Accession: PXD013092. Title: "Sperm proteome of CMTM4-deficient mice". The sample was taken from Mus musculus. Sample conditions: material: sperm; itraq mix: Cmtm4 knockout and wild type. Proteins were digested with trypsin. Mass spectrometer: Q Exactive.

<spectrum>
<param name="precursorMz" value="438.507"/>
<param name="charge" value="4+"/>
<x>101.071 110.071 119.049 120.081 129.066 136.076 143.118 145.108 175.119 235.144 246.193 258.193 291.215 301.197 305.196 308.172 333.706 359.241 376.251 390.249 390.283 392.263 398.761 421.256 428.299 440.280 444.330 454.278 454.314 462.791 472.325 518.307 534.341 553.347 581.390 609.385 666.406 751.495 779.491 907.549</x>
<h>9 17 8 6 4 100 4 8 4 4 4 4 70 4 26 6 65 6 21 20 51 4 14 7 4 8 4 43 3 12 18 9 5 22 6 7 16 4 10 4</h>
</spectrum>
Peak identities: 101.071 = immonium Q, 110.071 = immonium H, 136.076 = immonium Y, 145.108 = cleaved tag, 258.193 = b1, 291.215 = y1, 305.196 = b4 2+, 308.172 = internal LHG, 333.706 = b5 2+, 359.241 = b2, 390.249 = b6 2+, 390.283 = y2, 421.256 = internal LHGL, 444.330 = a3, 454.278 = b7 2+, 454.314 = b3-H2O, 472.325 = b3, 518.307 = b8 2+, 553.347 = y3, 581.390 = a4, 609.385 = b4, 666.406 = b5, 751.495 = a6, 779.491 = b6, 907.549 = b7
Hits:
  [iTRAQ4plex]-LTLHGLQQYYVK[iTRAQ4plex] (almost certain)
Molecular formula: C77[13C]6H131N19[15N]2O20